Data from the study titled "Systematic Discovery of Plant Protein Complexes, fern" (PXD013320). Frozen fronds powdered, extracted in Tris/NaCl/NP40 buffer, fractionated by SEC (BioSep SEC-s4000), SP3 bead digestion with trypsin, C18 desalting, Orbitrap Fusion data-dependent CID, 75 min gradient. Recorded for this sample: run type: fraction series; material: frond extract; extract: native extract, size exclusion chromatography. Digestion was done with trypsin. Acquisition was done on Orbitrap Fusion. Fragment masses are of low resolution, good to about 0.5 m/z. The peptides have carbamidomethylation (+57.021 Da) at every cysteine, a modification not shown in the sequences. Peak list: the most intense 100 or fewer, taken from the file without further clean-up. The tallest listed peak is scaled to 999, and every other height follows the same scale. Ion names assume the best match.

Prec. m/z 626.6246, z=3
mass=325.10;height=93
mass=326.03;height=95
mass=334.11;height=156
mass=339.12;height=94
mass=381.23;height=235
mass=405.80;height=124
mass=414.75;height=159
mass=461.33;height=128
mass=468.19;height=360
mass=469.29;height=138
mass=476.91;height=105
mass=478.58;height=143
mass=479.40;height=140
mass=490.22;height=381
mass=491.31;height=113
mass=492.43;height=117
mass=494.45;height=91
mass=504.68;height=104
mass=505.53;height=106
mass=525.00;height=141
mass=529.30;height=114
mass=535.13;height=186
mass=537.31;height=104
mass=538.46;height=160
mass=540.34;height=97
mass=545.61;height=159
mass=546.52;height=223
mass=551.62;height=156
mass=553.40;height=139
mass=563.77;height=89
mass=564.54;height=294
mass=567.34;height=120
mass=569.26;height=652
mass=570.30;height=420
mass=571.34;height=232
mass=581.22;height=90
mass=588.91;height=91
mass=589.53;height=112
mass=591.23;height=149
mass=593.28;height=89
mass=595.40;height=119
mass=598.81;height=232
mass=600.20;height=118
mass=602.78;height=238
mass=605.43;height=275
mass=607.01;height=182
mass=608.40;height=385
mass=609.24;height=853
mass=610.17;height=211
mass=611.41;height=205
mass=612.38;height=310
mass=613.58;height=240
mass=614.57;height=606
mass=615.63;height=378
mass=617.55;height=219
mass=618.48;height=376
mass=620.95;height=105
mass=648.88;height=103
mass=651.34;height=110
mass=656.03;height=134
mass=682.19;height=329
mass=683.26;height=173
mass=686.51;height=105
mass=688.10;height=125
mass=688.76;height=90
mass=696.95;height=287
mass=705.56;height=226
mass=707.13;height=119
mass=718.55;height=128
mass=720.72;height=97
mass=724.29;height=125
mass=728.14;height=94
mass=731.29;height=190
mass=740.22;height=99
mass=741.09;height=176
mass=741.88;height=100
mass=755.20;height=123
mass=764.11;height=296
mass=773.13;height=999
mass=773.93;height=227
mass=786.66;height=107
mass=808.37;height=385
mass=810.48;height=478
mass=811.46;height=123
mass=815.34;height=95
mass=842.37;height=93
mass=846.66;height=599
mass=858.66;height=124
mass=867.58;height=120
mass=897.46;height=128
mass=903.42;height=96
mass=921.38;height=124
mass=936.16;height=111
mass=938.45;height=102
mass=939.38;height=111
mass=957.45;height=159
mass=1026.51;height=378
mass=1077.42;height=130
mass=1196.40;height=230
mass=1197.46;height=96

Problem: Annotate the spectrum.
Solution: [(381.23, "y3"), (468.19, "y4"), (569.26, "y5"), (682.19, "y6"), (810.48, "y8"), (405.80, "y8(2+)"), (957.45, "y9"), (609.24, "y11(2+)"), (724.29, "y13(2+)"), (773.13, "y14(2+)"), (846.66, "y15(2+)"), (334.11, "b3"), (808.37, "b7"), (921.38, "b8"), (461.33, "b8(2+)"), (598.81, "b11(2+)"), (469.29, "y4+i"), (683.26, "y6+i"), (811.46, "y8+i")]

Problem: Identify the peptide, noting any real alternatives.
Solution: ADFPDDFLFGAITSSM(+15.99)K
Chance of being right: 0.99